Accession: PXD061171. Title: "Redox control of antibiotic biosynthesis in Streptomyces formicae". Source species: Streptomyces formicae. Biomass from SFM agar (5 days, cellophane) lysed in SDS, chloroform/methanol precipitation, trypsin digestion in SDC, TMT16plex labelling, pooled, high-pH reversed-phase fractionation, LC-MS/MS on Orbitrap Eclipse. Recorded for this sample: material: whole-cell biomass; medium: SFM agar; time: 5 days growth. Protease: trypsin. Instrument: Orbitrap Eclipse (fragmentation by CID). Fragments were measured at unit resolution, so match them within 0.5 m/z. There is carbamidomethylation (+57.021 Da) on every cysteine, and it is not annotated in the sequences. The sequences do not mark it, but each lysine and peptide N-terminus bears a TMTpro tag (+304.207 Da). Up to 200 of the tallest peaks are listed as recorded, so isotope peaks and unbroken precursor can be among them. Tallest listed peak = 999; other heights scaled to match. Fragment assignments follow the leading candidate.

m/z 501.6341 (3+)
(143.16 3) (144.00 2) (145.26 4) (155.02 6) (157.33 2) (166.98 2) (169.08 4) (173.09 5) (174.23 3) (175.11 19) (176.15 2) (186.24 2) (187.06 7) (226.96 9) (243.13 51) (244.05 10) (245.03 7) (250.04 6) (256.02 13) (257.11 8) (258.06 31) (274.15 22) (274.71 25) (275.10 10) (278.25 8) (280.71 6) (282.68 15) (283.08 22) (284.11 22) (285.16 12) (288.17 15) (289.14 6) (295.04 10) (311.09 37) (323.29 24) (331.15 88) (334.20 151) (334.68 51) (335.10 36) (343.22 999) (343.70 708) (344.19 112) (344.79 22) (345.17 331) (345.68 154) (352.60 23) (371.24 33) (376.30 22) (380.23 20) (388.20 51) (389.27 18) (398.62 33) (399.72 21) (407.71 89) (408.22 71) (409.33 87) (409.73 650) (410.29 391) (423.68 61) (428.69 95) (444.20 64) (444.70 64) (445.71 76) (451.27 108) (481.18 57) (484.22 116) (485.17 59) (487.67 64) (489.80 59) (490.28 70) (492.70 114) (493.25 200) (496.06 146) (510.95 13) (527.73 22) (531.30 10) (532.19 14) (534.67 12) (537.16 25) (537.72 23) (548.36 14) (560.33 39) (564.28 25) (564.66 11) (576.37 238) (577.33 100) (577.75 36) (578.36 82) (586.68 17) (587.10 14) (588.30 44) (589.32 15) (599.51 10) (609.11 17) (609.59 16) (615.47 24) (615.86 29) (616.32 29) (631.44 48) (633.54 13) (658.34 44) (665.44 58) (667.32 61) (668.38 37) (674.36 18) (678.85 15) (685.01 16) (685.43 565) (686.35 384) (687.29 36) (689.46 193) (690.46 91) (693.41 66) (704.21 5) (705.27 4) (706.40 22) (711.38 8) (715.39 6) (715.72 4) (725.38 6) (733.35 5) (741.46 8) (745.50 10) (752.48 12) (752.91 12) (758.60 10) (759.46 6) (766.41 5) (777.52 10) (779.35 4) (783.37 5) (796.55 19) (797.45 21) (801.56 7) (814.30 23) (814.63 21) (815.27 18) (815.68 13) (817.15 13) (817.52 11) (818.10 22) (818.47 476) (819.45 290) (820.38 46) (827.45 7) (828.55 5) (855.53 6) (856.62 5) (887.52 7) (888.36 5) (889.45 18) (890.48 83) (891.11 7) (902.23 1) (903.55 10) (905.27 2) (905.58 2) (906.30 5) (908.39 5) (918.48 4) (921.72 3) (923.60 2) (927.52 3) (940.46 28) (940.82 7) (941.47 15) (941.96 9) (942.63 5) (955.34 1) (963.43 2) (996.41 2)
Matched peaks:
- 274.15: y2
- 331.15: y3
- 334.20: y7-H2O^2
- 343.22: y7^2
- 376.30: b1
- 407.71: y8^2
- 409.73: b5^2
- 564.28: y11^2
- 576.37: b3
- 577.33: b3 M+1
- 588.30: y6
- 589.32: y6 M+1
- 685.43: y7
- 689.46: b4
- 690.46: b4 M+1
- 818.47: b5
- 819.45: b5 M+1
Best candidate: ASLLEPGTVGVR, 0.99
Molecular formula: C60[13C]7H116N16[15N]2O20 | Precursor error: +1.1 ppm | Bond coverage: 7 of 11 | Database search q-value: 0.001 | Protein: Catechol 1,2-dioxygenase 1 (KY5_0202c, A0A291Q0H8) | Residues: 92-103 | Observed mass: 1501.880 Da